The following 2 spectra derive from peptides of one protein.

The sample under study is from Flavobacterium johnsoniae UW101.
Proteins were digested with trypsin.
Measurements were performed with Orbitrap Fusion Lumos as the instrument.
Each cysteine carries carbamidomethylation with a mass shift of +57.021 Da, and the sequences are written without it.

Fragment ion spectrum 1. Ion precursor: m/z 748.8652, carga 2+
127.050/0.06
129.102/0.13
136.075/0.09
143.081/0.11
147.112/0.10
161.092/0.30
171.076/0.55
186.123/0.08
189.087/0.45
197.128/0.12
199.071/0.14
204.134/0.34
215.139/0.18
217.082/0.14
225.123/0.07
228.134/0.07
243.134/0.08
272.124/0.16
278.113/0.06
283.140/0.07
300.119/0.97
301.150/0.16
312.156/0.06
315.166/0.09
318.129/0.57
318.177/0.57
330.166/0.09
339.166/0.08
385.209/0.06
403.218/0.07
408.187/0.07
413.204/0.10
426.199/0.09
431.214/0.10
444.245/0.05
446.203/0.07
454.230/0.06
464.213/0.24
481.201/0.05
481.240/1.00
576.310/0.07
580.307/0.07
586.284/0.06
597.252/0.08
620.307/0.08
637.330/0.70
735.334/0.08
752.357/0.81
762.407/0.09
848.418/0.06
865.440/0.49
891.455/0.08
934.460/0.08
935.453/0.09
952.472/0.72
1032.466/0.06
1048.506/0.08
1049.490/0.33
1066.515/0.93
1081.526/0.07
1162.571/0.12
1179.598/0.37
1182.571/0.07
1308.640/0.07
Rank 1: TSELNSLDGVYNGK
Match probability: 99%
Ion assignments:
- 147.112: y1
- 204.134: y2
- 318.177: y3
- 481.240: y4
- 580.307: y5
- 637.330: y6
- 752.357: y7
- 865.440: y8
- 952.472: y9
- 1066.515: y10
- 1179.598: y11
- 1308.640: y12
- 189.087: b2
- 318.129: b3
- 431.214: b4
- 129.102: y1-18
- 186.123: y2-18
- 301.150: y3-17
- 464.213: y4-17
- 620.307: y6-17
- 735.334: y7-17
- 848.418: y8-17
- 934.460: y9-18
- 935.453: y9-17
- 1048.506: y10-18
- 1049.490: y10-17
- 1162.571: y11-17
- 171.076: b2-18
- 300.119: b3-18
- 413.204: b4-18
- 161.092: a2
- 403.218: a4
- 199.071: int. SE-18
- 215.139: int. EL-28
- 217.082: int. SE
- 225.123: int. EL-18
- 228.134: int. LN
- 243.134: int. EL
- 272.124: int. DGV
- 278.113: int. YN
- 312.156: int. SEL-18
- 315.166: int. LNS
- 330.166: int. SEL
- 385.209: int. LDGV
- 136.075: immonium Y

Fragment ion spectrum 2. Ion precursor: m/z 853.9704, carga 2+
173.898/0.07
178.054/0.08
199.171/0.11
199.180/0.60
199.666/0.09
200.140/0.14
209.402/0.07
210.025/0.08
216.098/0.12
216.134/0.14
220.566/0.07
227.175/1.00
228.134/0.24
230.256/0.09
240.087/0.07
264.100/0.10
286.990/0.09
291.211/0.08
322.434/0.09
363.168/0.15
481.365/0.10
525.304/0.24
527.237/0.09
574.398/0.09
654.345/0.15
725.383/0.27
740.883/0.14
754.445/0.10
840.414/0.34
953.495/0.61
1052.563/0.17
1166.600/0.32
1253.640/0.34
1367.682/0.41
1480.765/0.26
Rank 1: ILLNSNVIDAEYSKK
Match probability: 99%
Ion assignments:
- 525.304: y4
- 654.345: y5
- 725.383: y6
- 840.414: y7
- 953.495: y8
- 1052.563: y9
- 1166.600: y10
- 1253.640: y11
- 1367.682: y12
- 1480.765: y13
- 740.883: y13^2+
- 227.175: b2
- 754.445: b7
- 199.180: a2
- 200.140: int. LN-28
- 216.134: int. SK
- 228.134: int. LN

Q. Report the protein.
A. Hypothetical lipoprotein (Fjoh_1394, A5FK45).

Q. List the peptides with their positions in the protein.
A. ILLNSNVIDAEYSKK (32-46), TSELNSLDGVYNGK (236-249).

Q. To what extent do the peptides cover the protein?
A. The peptides include 29 of the 358 residues of the protein (8%).